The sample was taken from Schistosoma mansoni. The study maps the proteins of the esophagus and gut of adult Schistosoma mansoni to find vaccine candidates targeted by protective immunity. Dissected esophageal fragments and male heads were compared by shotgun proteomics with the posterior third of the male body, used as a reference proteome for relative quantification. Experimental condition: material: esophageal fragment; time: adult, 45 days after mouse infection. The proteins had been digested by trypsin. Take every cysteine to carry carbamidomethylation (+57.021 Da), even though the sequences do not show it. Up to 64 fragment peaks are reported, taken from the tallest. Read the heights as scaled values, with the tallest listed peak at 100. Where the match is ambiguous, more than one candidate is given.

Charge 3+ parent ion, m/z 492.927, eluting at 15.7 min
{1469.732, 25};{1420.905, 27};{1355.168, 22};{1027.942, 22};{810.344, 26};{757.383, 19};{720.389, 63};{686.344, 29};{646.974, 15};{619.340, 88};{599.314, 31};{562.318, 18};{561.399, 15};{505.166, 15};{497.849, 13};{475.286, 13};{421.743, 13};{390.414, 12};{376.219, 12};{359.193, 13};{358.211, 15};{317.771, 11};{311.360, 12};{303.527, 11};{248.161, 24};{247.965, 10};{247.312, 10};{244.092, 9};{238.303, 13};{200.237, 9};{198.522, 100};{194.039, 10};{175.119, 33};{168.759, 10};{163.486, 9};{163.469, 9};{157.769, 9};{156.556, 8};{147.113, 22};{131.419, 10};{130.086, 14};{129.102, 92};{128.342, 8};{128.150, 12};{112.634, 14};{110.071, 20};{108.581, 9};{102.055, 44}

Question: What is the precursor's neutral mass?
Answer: 1475.759 Da, found by subtracting 1.00728 from the m/z and multiplying the difference by 3.

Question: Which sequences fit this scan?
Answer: KVQNESATGSVQTK
Assignment confidence: 99%

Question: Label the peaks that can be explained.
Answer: y1 (147.113), y2 (248.161), y3 (376.219), y4 (475.286), y5 (562.318), y6 (619.340), y7 (720.389), b5 (599.314), b6 (686.344), b7 (757.383), y1-H2O (129.102), y1-NH3 (130.086), y3-H2O (358.211), y3-NH3 (359.193), Imm-E (102.055)

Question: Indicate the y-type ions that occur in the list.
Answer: y1, y2, y3, y4, y5, y6 and y7.

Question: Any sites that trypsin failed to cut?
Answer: Yes, 1: after K1.

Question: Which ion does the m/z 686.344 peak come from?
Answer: m/z 686.344 = b6; the first 6 residues (KVQNES), charge 1+.

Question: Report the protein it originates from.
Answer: Protein pelota homolog (A0A5K4FDV2), residues 46 to 59.